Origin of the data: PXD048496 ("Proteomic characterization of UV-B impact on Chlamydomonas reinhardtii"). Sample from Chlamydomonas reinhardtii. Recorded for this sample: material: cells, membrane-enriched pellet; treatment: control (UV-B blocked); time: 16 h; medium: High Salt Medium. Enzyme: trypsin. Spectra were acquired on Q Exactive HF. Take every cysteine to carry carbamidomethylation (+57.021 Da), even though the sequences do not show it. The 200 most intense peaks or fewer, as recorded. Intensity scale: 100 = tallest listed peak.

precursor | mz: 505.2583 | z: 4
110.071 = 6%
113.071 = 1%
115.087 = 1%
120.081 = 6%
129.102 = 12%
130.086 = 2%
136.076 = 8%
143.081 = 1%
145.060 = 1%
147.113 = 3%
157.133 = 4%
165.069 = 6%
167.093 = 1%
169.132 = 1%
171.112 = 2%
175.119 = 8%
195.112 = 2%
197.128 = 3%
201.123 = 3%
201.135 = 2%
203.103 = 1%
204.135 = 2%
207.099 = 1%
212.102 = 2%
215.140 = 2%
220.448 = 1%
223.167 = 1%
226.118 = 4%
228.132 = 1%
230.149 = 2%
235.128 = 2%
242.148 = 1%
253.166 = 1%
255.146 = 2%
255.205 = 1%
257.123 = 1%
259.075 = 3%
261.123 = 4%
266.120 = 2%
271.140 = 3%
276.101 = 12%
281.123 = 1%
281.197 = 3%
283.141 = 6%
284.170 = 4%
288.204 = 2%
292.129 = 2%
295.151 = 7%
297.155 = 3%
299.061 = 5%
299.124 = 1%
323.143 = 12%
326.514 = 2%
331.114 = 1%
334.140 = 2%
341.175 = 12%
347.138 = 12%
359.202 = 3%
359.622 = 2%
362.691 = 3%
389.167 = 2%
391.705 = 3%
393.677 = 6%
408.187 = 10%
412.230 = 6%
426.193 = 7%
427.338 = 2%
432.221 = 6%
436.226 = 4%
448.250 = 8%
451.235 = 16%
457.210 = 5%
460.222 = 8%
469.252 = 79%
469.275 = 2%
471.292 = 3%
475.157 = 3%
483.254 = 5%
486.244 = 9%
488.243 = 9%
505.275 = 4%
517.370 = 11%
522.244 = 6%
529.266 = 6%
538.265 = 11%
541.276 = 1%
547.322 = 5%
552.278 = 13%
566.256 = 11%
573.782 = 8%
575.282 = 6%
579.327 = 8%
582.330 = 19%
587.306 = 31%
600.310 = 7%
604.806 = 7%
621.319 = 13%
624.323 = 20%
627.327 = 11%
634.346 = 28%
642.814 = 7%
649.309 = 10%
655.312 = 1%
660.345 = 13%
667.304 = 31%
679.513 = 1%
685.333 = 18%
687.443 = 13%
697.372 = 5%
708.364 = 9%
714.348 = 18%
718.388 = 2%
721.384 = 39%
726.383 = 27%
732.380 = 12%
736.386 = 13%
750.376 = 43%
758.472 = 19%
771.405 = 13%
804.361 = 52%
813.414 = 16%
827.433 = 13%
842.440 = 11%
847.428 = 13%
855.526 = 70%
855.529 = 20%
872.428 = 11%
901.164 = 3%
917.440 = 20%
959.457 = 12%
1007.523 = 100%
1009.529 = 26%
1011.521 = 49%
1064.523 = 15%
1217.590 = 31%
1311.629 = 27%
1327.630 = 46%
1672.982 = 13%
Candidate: M(+15.99)QAILEAHTPPSGSLGAGHK
Reliability: very strong, 99%
Error: -0.5 ppm; Backbone bonds with an ion: 12 of 19; Neutral mass: 2017.004 Da; Stretches of unproven order: L5-T9, G13-S14, A17-G18
Matched peaks: 110.071 imm(H), 129.102 y1-H2O, 130.086 y1-NH3, 147.113 y1, 212.102 b2-CH4SO, 235.128 y5 2+, 242.148 internal-LGA, 259.075 b2-NH3, 276.101 b2, 283.141 b3-CH4SO, 284.170 y2, 323.143 internal-GAGH, 347.138 b3, 412.230 y4, 460.222 b4, 469.252 y5, 582.330 y6, 624.323 y19 3+, 685.333 b6-NH3, 708.364 y8-H2O, 714.348 y15-H2O 2+, 726.383 y8, 813.414 y9, 827.433 y17-H2O 2+, 1007.523 y11